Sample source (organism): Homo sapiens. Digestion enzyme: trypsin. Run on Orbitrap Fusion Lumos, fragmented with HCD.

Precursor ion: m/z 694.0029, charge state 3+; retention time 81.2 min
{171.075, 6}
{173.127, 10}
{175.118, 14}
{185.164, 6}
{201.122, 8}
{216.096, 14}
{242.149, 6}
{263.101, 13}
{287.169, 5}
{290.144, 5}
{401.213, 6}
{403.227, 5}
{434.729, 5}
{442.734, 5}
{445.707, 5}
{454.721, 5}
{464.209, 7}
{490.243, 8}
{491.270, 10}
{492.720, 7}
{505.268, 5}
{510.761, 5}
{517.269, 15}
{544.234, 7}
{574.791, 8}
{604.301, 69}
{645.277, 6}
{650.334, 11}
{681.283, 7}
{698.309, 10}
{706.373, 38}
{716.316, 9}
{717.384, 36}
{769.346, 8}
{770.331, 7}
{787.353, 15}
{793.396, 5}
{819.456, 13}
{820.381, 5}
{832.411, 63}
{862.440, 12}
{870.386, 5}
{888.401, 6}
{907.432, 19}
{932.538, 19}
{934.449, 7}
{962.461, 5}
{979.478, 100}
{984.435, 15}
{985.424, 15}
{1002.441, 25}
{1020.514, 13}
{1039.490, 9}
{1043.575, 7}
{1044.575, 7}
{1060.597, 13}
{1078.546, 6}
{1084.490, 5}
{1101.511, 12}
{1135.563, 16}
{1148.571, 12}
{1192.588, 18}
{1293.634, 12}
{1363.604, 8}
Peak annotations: {"y1+ +R": 175.118, "y2+ +D": 290.144, "y3+ +L": 403.227, "y4+ +N": 517.269, "y5+ +S": 604.301, "y6+ +I": 717.384, "y7+ +D": 832.411, "y8+ +F": 979.478, "y8++": 490.243, "y9+ +V": 1078.546, "y10+ +G": 1135.563, "y11+ +G": 1192.588, "y12+ +T": 1293.634, "b2+ +[Carbamidomethyl]-GT": 216.096, "b6+": 544.234, "b7+ +T": 645.277, "b8+ +A": 716.316, "b9+ +A": 787.353, "b10+ +T": 888.401, "b12+ +GG": 1002.441, "b13+ +V": 1101.511, "b15+ +FD": 1363.604, "b8-H2O+": 698.309, "b9-H2O+": 769.346, "b10-H2O+": 870.386, "b12-H2O+": 984.435, "int. IS-CO": 173.127, "int. IS": 201.122, "int. FD": 263.101}
Shortlist: {"[Carbamidomethyl]-GTGGVDTAATGGVFDISNLDR": "doubtful", "GTGGVD[Carbamidomethyl]TAATGGVFDISNLDR": "doubtful"}
The site of the modification is ambiguous.
Observed mass: 2078.987 Da